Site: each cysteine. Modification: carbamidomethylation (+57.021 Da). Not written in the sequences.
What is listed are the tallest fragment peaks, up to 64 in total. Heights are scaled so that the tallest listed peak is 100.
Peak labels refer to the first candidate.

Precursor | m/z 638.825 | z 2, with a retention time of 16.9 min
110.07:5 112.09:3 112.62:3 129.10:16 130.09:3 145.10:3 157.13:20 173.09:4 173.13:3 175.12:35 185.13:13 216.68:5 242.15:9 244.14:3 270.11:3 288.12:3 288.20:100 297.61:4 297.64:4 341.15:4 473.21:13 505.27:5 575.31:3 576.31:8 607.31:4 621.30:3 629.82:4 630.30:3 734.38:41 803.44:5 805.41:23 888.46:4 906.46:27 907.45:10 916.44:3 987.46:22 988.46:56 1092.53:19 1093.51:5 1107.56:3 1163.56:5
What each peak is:
112.09: immonium R-NH3
145.10: internal TA-CO
157.13: a(2)
173.09: internal TA
175.12: y(1)
185.13: b(2)
242.15: b(3)
270.11: internal GET-H2O
288.12: internal GET
505.27: y(5)
576.31: y(6)
629.82: precursor-H2O++
630.30: precursor-NH3++
734.38: y(8)
805.41: y(9)
888.46: y(10)-H2O
906.46: y(10)
1092.53: y(12)
1163.56: y(13)
Top hit: IAGETAGTAASATR
ID confidence: near certain
Runners-up: n/a
Modified residues: none
Theoretical neutral mass: 1275.6419 Da
Bond coverage: 9 of 13
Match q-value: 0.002
Protein match: Uncharacterized protein (FRAAL6767, Q0RAZ8)
Protein positions: 42-55
Protein's organism: Frankia alni
Specificity: one end was not made by the enzyme
Order not shown by the fragments: G7-T8, A10-T13

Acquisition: Species: Frankia alni ACN14a. Conditions of this sample: strain: ACN14a. Protease for the digest: trypsin. MS/MS acquired on Q Exactive.